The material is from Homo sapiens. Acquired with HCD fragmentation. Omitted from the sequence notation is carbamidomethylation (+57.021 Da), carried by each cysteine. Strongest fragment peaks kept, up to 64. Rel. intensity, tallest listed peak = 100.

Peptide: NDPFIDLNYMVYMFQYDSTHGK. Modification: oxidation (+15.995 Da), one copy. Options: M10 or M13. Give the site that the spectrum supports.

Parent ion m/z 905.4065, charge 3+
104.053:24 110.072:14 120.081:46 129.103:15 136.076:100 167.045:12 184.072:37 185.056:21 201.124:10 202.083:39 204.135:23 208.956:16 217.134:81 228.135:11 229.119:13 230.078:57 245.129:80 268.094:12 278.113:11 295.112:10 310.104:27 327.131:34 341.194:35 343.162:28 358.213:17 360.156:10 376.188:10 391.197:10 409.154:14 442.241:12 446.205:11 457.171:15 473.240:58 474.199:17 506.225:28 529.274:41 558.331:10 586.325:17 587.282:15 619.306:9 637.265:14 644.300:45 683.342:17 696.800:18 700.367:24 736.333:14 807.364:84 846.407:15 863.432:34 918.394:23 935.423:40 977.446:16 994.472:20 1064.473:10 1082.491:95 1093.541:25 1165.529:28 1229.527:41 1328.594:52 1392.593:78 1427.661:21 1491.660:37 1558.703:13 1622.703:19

The position is M13, as in NDPFIDLNYMVYM(ox)FQYDSTHGK. What is seen for y_10 at 1229.527, y_11 at 1392.593 and y_12 at 1491.660 fits M13 and does not fit M10.

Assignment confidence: 98%
Fragment annotation: 104.053 [imm(M)] | 110.072 [imm(H)] | 120.081 [imm(F)] | 129.103 [y_1-H2O] | 136.076 [imm(Y)] | 201.124 [internal-ID-CO] | 202.083 [a_2] | 204.135 [y_2] | 217.134 [internal-PF-CO] | 228.135 [internal-LN] | 229.119 [internal-ID] | 230.078 [b_2] | 245.129 [internal-PF] | 278.113 [internal-NY] | 295.112 [internal-YM] | 310.104 [b_3-NH3] | 327.131 [b_3] | 341.194 [y_3] | 343.162 [internal-DLN] | 358.213 [internal-PFI] | 360.156 [internal-DPF] | 376.188 [internal-FID] | 391.197 [internal-LNY] | 409.154 [internal-NYM] | 442.241 [y_4] | 446.205 [a_4] | 457.171 [b_4-NH3] | 473.240 [internal-DPFI] | 474.199 [b_4] | 506.225 [internal-DLNY] | 529.274 [y_5] | 586.325 [internal-PFIDL] | 587.282 [b_5] | 644.300 [y_6] | 696.800 [y_11++] | 700.367 [internal-PFIDLN] | 807.364 [y_7] | 918.394 [y_8-NH3] | 935.423 [y_8] | 1082.491 [y_9] | 1165.529 [y_10-CH4SO] | 1229.527 [y_10] | 1328.594 [y_11-CH4SO] | 1392.593 [y_11] | 1427.661 [y_12-CH4SO] | 1491.660 [y_12] | 1558.703 [y_13-CH4SO] | 1622.703 [y_13]